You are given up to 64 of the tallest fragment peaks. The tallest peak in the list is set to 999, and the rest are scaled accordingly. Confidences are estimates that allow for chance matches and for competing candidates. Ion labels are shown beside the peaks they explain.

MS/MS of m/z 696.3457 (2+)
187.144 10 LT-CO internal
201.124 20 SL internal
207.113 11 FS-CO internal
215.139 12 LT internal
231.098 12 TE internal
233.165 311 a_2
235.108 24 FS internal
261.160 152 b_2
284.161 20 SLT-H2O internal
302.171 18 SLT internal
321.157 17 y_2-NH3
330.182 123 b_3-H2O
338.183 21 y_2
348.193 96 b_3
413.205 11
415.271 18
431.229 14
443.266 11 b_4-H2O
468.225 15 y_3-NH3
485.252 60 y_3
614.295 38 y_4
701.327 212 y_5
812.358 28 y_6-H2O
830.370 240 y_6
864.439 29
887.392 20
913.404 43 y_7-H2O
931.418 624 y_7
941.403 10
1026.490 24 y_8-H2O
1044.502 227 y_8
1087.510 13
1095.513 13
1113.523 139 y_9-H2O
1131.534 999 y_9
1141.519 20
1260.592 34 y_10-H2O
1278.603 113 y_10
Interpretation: LFSLTESEFYR
Conf.: almost certain
Modified residues: none | Formula: C65H94N14O20 | Calculated mass: 1390.6769 Da | Precursor error: -0.0 ppm | Bonds covered: 9 of 10 | Source protein: ARF guanine-nucleotide exchange factor 2 (GEA2, P39993) | Measured neutral mass: 1390.677 Da | Stretches of unproven order: Y10-R11

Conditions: The sample was obtained from Saccharomyces cerevisiae. Sample conditions: material: affinity pull-down eluate. Digested with trypsin. Analysis was carried out on Orbitrap Fusion Lumos. These are deconvoluted peaks, so an ion of higher charge, the precursor included, can appear at its 1+ m/z.